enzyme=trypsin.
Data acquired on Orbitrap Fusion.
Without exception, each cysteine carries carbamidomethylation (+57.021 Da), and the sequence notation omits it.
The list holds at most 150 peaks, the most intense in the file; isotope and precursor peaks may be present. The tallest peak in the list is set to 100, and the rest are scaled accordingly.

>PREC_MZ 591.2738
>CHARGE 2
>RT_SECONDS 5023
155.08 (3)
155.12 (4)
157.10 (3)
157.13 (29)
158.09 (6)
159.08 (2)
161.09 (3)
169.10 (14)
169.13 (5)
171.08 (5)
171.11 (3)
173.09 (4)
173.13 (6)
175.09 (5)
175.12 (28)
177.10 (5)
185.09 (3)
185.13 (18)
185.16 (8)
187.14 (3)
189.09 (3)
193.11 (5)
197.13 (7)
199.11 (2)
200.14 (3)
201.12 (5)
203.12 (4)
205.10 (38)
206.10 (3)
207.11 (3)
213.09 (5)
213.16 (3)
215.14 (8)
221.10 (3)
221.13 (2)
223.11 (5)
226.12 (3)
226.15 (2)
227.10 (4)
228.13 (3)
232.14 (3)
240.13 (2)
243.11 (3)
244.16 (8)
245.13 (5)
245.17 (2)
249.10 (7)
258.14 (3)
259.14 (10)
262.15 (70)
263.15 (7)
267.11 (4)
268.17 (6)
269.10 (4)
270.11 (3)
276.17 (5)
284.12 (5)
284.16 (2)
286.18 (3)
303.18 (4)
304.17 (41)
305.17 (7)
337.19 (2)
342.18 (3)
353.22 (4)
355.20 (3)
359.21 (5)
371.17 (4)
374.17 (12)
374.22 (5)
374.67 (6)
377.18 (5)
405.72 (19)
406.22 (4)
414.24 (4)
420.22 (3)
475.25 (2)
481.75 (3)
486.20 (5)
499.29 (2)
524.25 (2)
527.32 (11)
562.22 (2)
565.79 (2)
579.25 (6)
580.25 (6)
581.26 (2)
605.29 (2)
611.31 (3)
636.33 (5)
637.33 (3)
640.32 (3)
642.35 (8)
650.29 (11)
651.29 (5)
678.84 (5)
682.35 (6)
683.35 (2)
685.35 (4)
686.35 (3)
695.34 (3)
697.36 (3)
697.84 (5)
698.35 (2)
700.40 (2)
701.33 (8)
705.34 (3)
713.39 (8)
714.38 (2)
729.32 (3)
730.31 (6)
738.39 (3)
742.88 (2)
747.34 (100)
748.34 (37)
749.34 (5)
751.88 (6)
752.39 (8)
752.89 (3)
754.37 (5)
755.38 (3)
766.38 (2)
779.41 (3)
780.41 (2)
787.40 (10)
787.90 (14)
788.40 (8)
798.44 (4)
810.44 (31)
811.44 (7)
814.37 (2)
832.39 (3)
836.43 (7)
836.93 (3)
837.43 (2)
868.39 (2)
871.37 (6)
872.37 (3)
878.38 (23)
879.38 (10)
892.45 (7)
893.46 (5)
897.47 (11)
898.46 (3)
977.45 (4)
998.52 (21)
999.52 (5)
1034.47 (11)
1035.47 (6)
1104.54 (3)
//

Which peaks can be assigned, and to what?
175.12 (y1), 262.15 (y2), 377.18 (y3), 579.25 (y4), 650.29 (y5), 747.34 (y6), 374.17 (y6++), 878.38 (y7), 977.45 (y8), 1034.47 (y9), 205.10 (b2), 304.17 (b3), 158.09 (y1-NH3), 245.13 (y2-NH3), 562.22 (y4-NH3), 729.32 (y6-H2O), 730.31 (y6-NH3), 177.10 (a2), 276.17 (a3), 157.10 (int(GV)), 169.10 (int(PA)), 486.20 (int(PAW[+15.9949]D)), 206.10 (b2 isotope), 263.15 (y2 isotope), 305.17 (b3 isotope), 374.67 (y6++ isotope), 651.29 (y5 isotope), 748.34 (y6 isotope), 749.34 (y6 2nd isotope), 879.38 (y7 isotope)

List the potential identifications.
FGVMPAW[+15.9949]DSR
Match probability: 0.99
Another precursor seems to contribute: KELGADAIVGSFCGTSR/3 at m/z 589.96, with 258.14 (b2), 420.22 (y4), 499.29 (b5), 580.25 (y5), 685.35 (b7), 798.44 (b8), 871.37 (y8)